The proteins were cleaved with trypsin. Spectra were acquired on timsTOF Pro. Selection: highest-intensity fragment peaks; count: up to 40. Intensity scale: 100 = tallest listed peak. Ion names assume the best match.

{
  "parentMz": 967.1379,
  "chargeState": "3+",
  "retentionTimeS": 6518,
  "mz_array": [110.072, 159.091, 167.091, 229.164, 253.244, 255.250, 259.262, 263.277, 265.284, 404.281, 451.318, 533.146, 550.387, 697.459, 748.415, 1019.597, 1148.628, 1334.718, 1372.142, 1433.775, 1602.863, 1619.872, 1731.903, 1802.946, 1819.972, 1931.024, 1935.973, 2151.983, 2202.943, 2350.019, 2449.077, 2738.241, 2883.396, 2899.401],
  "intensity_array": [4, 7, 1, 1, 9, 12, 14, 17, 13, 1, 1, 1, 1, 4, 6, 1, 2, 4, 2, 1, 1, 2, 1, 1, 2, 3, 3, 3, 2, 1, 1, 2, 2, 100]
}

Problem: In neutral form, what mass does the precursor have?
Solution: 2898.392 Da, calculated as (m/z − 1.00728) × 3.

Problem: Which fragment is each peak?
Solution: imm. H = 110.072; imm. W = 159.091; b1 = 404.281; y1 = 451.318; y2 = 550.387; y3 = 697.459; b5 = 748.415; y7 = 1019.597; y8 = 1148.628; y10 = 1334.718; y11 = 1433.775; y12 = 1619.872; y16 = 2151.983; b18 = 2202.943; b19 = 2350.019; b20 = 2449.077; precursor = 2899.401

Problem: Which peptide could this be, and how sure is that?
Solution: (+304.21)-VGTGEPC(+57.02)C(+57.02)DWVGEEGAGHFVK(+304.21) [high, 99%]

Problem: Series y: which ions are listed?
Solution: y1, y2, y3, y7, y8, y10, y11, y12 and y16.

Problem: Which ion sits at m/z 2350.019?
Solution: That peak, m/z 2350.019, is b19: the first 19 residues (VGTGEPCCDWVGEEGAGHF), charge 1+.

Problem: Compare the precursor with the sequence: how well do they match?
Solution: Since the calculated m/z is 967.1381, the error works out to -0.2 ppm.

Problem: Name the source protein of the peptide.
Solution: 6-phosphogluconate dehydrogenase, decarboxylating (Pgd, A0A8C2LHM0), residues 164 to 184; the same sequence is also encoded elsewhere (other genes: 1).